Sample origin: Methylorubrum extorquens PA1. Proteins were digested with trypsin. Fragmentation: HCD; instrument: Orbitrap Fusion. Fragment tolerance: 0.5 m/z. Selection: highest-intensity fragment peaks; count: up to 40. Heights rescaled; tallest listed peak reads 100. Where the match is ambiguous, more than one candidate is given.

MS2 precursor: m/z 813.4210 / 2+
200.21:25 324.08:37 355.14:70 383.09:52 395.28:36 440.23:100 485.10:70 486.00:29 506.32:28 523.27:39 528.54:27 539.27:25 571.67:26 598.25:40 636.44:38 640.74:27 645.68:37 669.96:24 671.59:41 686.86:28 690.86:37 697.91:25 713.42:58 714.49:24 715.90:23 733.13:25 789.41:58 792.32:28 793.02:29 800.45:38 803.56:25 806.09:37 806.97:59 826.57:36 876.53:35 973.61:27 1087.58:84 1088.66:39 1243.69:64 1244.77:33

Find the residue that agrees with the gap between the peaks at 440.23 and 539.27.
Gap: 99.04 | Match: valine (V) | Residue mass: 99.07

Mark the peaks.
598.25 (y4) | 713.42 (y5 +D) | 826.57 (y6 +I) | 973.61 (y7 +F) | 1087.58 (y8 +N) | 1243.69 (y10 +GV) | 383.09 (b4) | 440.23 (b5 +G) | 539.27 (b6 +V) | 800.45 (b8 +NF) | 714.49 (y5 isotope) | 1088.66 (y8 isotope) | 1244.77 (y10 isotope)

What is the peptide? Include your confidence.
[Gln->pyro-Glu]-QTAVGVNFIDIYFR 99%